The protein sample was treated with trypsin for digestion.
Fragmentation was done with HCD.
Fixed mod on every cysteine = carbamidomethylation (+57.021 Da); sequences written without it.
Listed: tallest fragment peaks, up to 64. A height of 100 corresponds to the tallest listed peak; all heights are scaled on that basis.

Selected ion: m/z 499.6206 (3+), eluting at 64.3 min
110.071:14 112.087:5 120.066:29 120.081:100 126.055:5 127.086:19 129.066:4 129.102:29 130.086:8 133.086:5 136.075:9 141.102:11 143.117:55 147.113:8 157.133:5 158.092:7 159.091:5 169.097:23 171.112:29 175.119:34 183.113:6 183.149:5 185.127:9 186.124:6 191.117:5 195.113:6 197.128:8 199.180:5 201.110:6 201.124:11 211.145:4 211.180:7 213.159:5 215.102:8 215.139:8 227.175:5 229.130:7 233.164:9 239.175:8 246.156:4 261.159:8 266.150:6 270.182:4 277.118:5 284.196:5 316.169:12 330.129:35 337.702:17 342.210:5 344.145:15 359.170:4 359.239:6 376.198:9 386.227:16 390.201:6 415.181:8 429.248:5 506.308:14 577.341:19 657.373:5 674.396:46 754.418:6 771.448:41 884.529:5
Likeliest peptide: AVVDDILPPAFLAR, probability 0.95
Elemental formula: C70H113N17O19 | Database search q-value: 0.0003 | Neutral mass: 1495.840 Da | Order taken from the database: A1-V2, D4-I6
Peak assignments:
mz,ion
175.12,y1
246.16,y2
359.24,y3
506.31,y4
577.34,y5
674.40,y6
337.70,y6++
771.45,y7
386.23,y7++
884.53,y8
171.11,b2
270.18,b3
158.09,y1-NH3
229.13,y2-NH3
342.21,y3-NH3
657.37,y6-NH3
754.42,y7-NH3
143.12,a2
141.10,int. PA-CO
157.13,int. LA-CO
169.10,int. PA
183.15,int. LP-CO
185.13,int. LA
195.11,int. PP
199.18,int. IL-CO
211.15,int. LP
215.10,int. VD
227.18,int. IL
233.16,int. FL-CO
261.16,int. FL
266.15,int. PPA
330.13,int. VDD
344.15,int. DDI
429.25,int. PAFL
112.09,immonium R-NH3
120.08,immonium F